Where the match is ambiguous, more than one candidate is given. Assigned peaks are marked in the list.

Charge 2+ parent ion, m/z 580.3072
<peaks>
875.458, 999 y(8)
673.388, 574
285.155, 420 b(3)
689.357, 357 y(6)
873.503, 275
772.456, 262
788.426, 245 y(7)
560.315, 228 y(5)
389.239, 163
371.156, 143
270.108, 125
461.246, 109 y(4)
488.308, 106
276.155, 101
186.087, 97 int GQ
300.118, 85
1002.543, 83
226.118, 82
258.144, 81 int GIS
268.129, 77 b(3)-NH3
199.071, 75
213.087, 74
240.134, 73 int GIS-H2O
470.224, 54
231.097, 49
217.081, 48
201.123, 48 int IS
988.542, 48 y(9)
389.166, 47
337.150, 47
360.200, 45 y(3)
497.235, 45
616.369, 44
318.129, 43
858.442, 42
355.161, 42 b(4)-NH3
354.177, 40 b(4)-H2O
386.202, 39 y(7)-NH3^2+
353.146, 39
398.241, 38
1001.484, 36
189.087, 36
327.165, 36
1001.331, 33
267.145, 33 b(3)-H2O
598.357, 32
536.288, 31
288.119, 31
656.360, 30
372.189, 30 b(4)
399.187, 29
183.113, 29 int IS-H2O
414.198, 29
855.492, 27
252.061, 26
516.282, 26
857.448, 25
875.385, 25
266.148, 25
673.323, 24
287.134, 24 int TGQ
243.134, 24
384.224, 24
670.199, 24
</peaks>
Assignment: NGISVEVTGQR
Chance of being right: 99%
Mods: none | Chemical formula: C47H82N16O18 | Monoisotopic mass: 1158.5993 Da | Intensity explained: 49% | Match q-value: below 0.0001 | From protein: DUF1318 domain-containing protein (CT1722, Q8KBR2) | Protein positions: 84-94 | Measured neutral mass: 1158.600 Da | Residues the ladder does not order: N1-G2, G9-R11
Likely also present: ASETVGQVLEK, 2+, precursor 580.81. Ions: y(2) 276.155, b(3) 288.119, b(4) 389.166, y(3) 389.239, y(4) 488.308, y(5) 616.369, y(6) 673.388, y(7) 772.456, y(8) 873.503, y(9) 1002.543

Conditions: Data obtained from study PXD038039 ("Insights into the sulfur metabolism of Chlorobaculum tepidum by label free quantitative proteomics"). This sample is of Chlorobaculum tepidum TLS origin. Sample conditions: material: whole cell lysate; time: 20 hours post incubation. Proteins were subjected to digestion with trypsin. MS/MS fragmentation: HCD.